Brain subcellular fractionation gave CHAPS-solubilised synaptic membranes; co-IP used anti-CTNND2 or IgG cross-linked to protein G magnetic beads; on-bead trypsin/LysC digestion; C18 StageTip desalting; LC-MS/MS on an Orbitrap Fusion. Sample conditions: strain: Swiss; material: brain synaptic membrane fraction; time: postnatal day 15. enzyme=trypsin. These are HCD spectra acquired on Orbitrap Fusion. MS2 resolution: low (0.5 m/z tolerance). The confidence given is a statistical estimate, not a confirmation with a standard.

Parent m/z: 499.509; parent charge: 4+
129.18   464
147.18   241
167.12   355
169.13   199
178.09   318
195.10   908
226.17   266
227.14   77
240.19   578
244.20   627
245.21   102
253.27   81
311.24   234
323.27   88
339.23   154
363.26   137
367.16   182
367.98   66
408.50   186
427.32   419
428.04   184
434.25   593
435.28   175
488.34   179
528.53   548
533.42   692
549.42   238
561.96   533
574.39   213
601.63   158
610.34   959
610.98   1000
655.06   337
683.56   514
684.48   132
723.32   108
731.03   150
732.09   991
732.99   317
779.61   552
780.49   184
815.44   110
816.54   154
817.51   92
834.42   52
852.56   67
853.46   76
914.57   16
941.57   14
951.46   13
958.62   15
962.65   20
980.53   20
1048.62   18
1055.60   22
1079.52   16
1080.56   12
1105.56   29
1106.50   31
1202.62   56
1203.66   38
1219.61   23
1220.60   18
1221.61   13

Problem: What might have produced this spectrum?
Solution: GHPAAVPGPDVPRDRNDPK
Confidence in the match: 99%

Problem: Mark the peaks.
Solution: 129.18 y1-H2O+ | 147.18 y1+ | 167.12 a2+ | 195.10 b2+ | 226.17 y2-H2O+ | 244.20 y2+ | 363.26 b4+ | 434.25 b5+ | 435.28 b5+ iso1 | 488.34 y13+++ | 533.42 b6+ | 655.06 y11++ | 683.56 y12++ | 732.09 y13++ | 852.56 y16++